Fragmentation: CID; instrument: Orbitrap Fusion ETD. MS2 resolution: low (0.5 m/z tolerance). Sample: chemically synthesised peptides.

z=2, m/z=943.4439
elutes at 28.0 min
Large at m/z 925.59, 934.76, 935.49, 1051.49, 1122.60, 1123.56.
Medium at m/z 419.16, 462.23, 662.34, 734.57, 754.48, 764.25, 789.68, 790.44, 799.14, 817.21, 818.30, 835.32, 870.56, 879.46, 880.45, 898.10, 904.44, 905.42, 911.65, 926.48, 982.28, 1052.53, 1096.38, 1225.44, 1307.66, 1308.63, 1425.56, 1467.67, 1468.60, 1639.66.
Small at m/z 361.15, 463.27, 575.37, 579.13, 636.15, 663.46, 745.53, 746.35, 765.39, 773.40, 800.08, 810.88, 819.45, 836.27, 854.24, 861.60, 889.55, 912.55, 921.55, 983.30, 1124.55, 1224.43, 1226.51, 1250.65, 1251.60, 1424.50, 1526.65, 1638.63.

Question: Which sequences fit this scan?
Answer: C(cam)EEC(cam)GKAFNQSLTLTK
Confidence: 99%

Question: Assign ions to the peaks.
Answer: 361.15: y(3) | 462.23: y(4) | 575.37: y(5) | 662.34: y(6) | 790.44: y(7) | 904.44: y(8) | 1051.49: y(9) | 1122.60: y(10) | 1250.65: y(11) | 1307.66: y(12) | 1467.67: y(13) | 734.57: y(13)^2+ | 799.14: y(14)^2+ | 419.16: b(3) | 579.13: b(4) | 636.15: b(5) | 764.25: b(6) | 835.32: b(7) | 982.28: b(8) | 1096.38: b(9) | 1224.43: b(10) | 1424.50: b(12) | 1638.63: b(14) | 870.56: b(15)^2+ | 773.40: y(7)-NH3 | 817.21: b(7)-H2O | 818.30: b(7)-NH3 | 934.76: precursor-H2O^2+ | 463.27: y(4) M+1 | 663.46: y(6) M+1 | 765.39: b(6) M+1 | 819.45: b(7)-NH3 M+1 | 836.27: b(7) M+1 | 905.42: y(8) M+1 | 983.30: b(8) M+1 | 1052.53: y(9) M+1 | 1123.56: y(10) M+1 | 1251.60: y(11) M+1 | 1308.63: y(12) M+1 | 1425.56: b(12) M+1 | 1468.60: y(13) M+1 | 1639.66: b(14) M+1

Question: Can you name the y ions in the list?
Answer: y3, y4, y5, y6, y7, y8, y9, y10, y11, y12, y13 and y14.